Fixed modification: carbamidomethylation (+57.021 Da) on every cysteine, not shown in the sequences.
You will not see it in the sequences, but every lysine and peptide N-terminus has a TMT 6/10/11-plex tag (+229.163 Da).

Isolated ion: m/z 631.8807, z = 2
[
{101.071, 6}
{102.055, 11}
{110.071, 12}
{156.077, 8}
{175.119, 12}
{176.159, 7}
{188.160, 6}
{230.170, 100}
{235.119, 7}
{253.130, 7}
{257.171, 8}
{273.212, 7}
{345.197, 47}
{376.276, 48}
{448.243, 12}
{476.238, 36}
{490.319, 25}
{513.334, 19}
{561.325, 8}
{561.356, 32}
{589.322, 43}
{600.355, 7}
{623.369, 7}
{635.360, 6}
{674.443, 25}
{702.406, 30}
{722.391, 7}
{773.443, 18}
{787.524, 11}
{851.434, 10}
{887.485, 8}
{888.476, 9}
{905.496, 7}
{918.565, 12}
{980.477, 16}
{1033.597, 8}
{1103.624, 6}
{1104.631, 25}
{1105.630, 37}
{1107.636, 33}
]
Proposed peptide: DMLLANK (almost certain)
PTMs: only the fixed ones; Elemental formula: C50[13C]8H101N11[15N]2O15S; Precursor mass error: -0.1 ppm; Explained intensity: 62%; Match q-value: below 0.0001; Observed mass: 1261.747 Da; Residues whose order the peaks leave open: none
Explained peaks: 376.276 [y1+]; 490.319 [y2+]; 561.356 [y3+]; 674.443 [y4+]; 787.524 [y5+]; 918.565 [y6+]; 345.197 [b1+]; 476.238 [b2+]; 589.322 [b3+]; 702.406 [b4+]; 773.443 [b5+]; 887.485 [b6+]; 448.243 [a2+]; 561.325 [a3+]; 623.369 [parent-NH3++]; 230.170 [tag ion]

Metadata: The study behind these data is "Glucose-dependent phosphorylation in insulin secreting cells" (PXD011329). The sample analysed here came from Rattus norvegicus. Conditions of this sample: strain: INS-1E; material: cell lysate; medium: Krebs-Ringer bicarbonate HEPES buffer; multiplexed conditions: high glucose 16.7 mM and low glucose 2.5 mM at 5, 30 and 60 min. Proteins were digested with trypsin. Acquired on LTQ Orbitrap Elite.